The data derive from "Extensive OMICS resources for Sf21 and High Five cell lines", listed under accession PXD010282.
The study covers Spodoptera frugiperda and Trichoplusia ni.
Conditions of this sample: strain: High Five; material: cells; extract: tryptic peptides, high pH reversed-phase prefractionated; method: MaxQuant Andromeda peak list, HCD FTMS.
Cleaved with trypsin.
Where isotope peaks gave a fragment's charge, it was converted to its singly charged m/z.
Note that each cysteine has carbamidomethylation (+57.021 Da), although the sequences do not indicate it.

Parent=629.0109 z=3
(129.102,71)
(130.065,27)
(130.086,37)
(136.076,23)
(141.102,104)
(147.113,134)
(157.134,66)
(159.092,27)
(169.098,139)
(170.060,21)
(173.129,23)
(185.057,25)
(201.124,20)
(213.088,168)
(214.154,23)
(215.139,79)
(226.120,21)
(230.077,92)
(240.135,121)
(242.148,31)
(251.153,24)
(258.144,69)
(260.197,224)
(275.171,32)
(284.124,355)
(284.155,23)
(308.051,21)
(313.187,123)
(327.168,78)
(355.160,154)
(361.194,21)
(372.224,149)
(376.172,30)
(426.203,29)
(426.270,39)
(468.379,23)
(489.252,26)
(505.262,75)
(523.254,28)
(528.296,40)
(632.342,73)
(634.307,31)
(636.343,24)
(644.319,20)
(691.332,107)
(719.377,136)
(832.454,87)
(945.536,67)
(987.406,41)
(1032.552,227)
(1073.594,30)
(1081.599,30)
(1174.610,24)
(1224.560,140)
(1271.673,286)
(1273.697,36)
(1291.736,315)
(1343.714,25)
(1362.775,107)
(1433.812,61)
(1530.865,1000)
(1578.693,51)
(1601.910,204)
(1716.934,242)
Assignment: APDAPAAPLPRPQLDDIK
Match confidence: 99%
Modified residues: none | Molecular formula: C84H137N23O26 | Monoisotopic mass: 1884.0105 Da | Precursor mass error: +0.2 ppm | Matched intensity: 59% | Protein match: Steroid hormone receptor ERR1 isoform X1 (LOC113492479, A0A7E5VBS5) | Position in protein: 216-233 | Species: Trichoplusia ni | Precursor neutral mass: 1884.011 Da
Fragment annotation:
  129.102 y1-H2O
  130.086 y1-NH3
  141.102 a2
  147.113 y1
  169.098 b2
  213.088 internal PD
  214.154 internal QL-CO
  226.120 internal PQ
  240.135 internal APA
  242.148 internal QL
  260.197 y2
  284.124 b3
  327.168 a4
  355.160 b4
  523.254 b6
  1081.599 y9
  1291.736 y11
  1362.775 y12
  1433.812 y13
  1530.865 y14
  1601.910 y15
  1716.934 y16